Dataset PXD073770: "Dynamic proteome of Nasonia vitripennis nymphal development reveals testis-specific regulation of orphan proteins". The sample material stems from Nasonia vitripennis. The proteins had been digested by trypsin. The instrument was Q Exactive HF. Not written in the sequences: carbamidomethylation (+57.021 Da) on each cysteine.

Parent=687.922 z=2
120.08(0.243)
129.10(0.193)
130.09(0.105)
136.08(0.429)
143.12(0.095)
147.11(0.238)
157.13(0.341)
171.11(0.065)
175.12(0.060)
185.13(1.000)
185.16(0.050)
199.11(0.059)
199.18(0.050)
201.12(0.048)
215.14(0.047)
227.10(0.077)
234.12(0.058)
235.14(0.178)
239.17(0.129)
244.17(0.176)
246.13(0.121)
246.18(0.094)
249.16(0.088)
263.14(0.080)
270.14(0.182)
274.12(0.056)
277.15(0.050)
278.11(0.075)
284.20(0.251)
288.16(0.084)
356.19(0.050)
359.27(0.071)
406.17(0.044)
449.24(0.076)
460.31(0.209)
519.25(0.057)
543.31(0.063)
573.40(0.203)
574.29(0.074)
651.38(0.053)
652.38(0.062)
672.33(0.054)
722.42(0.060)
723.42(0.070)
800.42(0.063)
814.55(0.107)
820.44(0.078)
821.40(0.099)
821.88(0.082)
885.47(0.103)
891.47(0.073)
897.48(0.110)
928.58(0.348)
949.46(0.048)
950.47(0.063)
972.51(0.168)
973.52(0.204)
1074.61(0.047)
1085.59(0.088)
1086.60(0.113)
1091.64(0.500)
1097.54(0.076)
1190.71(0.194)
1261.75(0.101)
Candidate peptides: {"IAVYNQILTLVK": 0.99}
Mods: none; Calculated monoisotopic mass: 1373.8282 Da; Bonds covered: 9 of 11; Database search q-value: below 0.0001; Species: Nasonia vitripennis; Stretches of unproven order: N5-I7
Annotation:
120.08(0.243) "unassigned"
129.10(0.193) "y1-H2O"
130.09(0.105) "y1-NH3"
136.08(0.429) "Y immonium"
143.12(0.095) "int(AV-CO)"
147.11(0.238) "y1"
157.13(0.341) "a2"
171.11(0.065) "int(AV)"
175.12(0.060) "unassigned"
185.13(1.000) "b2"
185.16(0.050) "unassigned"
199.11(0.059) "unassigned"
199.18(0.050) "unassigned"
201.12(0.048) "unassigned"
215.14(0.047) "int(LT)"
227.10(0.077) "unassigned"
234.12(0.058) "unassigned"
235.14(0.178) "int(VY-CO)"
239.17(0.129) "unassigned"
244.17(0.176) "unassigned"
246.13(0.121) "unassigned"
246.18(0.094) "y2"
249.16(0.088) "unassigned"
263.14(0.080) "int(VY)"
270.14(0.182) "unassigned"
274.12(0.056) "unassigned"
277.15(0.050) "unassigned"
278.11(0.075) "int(YN)"
284.20(0.251) "b3"
288.16(0.084) "unassigned"
356.19(0.050) "int(NQI)"
359.27(0.071) "y3"
406.17(0.044) "int(YNQ)"
449.24(0.076) "unassigned"
460.31(0.209) "y4"
519.25(0.057) "int(YNQI)"
543.31(0.063) "unassigned"
573.40(0.203) "y5"
574.29(0.074) "unassigned"
651.38(0.053) "unassigned"
652.38(0.062) "unassigned"
672.33(0.054) "b6-NH3"
722.42(0.060) "unassigned"
723.42(0.070) "unassigned"
800.42(0.063) "unassigned"
814.55(0.107) "unassigned"
820.44(0.078) "unassigned"
821.40(0.099) "unassigned"
821.88(0.082) "unassigned"
885.47(0.103) "unassigned"
891.47(0.073) "unassigned"
897.48(0.110) "unassigned"
928.58(0.348) "y8"
949.46(0.048) "unassigned"
950.47(0.063) "unassigned"
972.51(0.168) "unassigned"
973.52(0.204) "unassigned"
1074.61(0.047) "y9-NH3"
1085.59(0.088) "unassigned"
1086.60(0.113) "unassigned"
1091.64(0.500) "y9"
1097.54(0.076) "unassigned"
1190.71(0.194) "y10"
1261.75(0.101) "y11"